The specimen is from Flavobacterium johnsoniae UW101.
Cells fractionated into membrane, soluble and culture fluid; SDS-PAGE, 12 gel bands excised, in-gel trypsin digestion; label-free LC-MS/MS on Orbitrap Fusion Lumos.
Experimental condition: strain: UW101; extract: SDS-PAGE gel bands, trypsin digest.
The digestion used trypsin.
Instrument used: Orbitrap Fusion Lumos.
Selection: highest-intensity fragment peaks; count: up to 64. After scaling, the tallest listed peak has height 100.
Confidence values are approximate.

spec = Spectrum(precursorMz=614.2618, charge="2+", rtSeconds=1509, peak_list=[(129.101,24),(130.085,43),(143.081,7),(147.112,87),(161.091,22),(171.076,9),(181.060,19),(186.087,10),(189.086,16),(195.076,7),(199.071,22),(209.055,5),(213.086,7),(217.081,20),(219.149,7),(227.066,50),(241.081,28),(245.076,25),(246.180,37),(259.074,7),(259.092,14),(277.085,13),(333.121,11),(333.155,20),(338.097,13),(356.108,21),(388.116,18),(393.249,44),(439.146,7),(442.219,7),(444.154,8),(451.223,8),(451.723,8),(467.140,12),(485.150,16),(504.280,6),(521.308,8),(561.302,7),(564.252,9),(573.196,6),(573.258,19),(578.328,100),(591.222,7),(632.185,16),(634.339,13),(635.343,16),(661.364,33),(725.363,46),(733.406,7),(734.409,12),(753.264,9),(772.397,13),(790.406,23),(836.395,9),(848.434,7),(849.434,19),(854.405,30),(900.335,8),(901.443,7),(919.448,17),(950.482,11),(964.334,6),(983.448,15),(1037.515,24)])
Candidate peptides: {"EDEEM[+15.9949]GQFVK": "firm"}
PTMs: oxidation on M5
Elemental formula: C51H78N12O21S
Calculated monoisotopic mass: 1226.5125 Da
Explained intensity: 67%
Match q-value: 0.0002
Source protein: Metalloprotease (Fjoh_4716, A5FAR0)
Position in protein: 71-80
Species: Flavobacterium johnsoniae
Order not shown by the fragments: E1-D2
Ion assignments: 129.101 = y(1)-H2O+, 130.085 = y(1)-NH3+, 147.112 = y(1)+, 186.087 = internal-GQ, 217.081 = a(2)+, 227.066 = b(2)-H2O+, 241.081 = internal-EE-H2O, 245.076 = b(2)+, 246.180 = y(2)+, 259.074 = internal-EM[+15.9949]-H2O, 259.092 = internal-EE, 277.085 = internal-EM[+15.9949], 333.121 = internal-M[+15.9949]GQ, 333.155 = internal-GQF, 356.108 = b(3)-H2O+, 393.249 = y(3)+, 485.150 = b(4)-H2O+, 504.280 = y(4)-NH3+, 521.308 = y(4)+, 561.302 = y(5)-NH3+, 578.328 = y(5)+, 632.185 = b(5)-H2O+, 661.364 = y(6)-CH4SO+, 725.363 = y(6)+, 790.406 = y(7)-CH4SO+, 836.395 = y(7)-H2O+, 854.405 = y(7)+, 919.448 = y(8)-CH4SO+, 964.334 = b(8)-H2O+, 983.448 = y(8)+